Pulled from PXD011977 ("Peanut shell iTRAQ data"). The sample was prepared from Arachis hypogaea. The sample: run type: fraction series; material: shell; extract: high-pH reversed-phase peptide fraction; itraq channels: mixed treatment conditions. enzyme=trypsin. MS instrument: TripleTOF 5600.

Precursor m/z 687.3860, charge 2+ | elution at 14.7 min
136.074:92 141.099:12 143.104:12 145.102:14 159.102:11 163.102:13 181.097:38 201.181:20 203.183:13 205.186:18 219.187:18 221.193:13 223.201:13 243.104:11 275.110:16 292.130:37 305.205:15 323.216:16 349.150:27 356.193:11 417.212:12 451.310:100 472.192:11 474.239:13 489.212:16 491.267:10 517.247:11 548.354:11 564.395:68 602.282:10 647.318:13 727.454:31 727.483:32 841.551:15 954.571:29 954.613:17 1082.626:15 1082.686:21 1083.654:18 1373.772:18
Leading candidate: YQGANLYIK[+304.2054]
Confidence: 70%
Lower-ranked matches: YQGANLYLK[+304.2054] 30%
I/L variants: identical fragment masses.
Neutral mass: 1372.757 Da
Marked peaks (first sequence): 136.074 imm Y, 292.130 b2, 349.150 b3, 356.193 int GANL, 451.310 y1, 564.395 y2, 647.318 b6, 727.454 y3, 954.571 y5, 1082.626 y7